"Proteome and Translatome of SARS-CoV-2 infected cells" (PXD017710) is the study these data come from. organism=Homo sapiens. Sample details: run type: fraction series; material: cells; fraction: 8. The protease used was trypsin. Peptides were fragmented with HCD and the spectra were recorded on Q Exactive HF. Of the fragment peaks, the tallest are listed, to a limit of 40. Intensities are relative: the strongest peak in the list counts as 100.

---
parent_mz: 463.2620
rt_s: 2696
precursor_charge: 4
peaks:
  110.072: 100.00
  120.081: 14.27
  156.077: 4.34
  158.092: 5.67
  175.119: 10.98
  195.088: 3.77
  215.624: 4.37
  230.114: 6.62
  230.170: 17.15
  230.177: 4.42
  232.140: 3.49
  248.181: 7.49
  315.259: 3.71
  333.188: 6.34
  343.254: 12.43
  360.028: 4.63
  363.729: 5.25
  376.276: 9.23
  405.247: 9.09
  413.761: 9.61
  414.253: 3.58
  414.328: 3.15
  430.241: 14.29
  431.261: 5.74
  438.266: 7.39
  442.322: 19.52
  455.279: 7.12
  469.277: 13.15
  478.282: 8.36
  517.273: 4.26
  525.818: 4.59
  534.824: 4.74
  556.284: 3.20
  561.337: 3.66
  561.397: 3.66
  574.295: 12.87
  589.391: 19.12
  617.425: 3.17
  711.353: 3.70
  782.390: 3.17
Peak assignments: 175.119 is y_1 +R | 232.140 is y_2 +G | 333.188 is y_3 +T | 430.241 is y_4 +P | 215.624 is y_4^2 | 517.273 is y_5 +S | 574.295 is y_6 +G | 711.353 is y_7 +H | 782.390 is y_8 +A | 343.254 is b_1 +(+229.16)-L | 442.322 is b_2 +V | 589.391 is b_3 +F | 363.729 is b_4^2 +H | 414.253 is b_5^2 +T | 478.282 is b_6^2 +Q | 534.824 is b_7^2 +L | 158.092 is y_1-17 | 556.284 is y_6-18 | 405.247 is b_5-18^2 | 469.277 is b_6-18^2 | 525.818 is b_7-18^2 | 561.337 is b_8-18^2 | 315.259 is a_1 | 414.328 is a_2 | 561.397 is a_3 | 195.088 is internal HG | 230.114 is internal TQ | 110.072 is imm H | 120.081 is imm F | 230.170 is tag ion
Suggested sequence: (+229.16)-LVFHTQLAHGSPTGR
Conf.: firm
Alternative assignments: none close
PTMs: a TMT 6/10/11-plex tag on the N-terminus
Calculated monoisotopic mass: 1849.0162 Da
Mass error: +1.5 ppm
Protein: PDZ domain-containing protein GIPC1 (GIPC1, O14908)
Neutral mass: 1849.019 Da
Residues the ladder does not order: none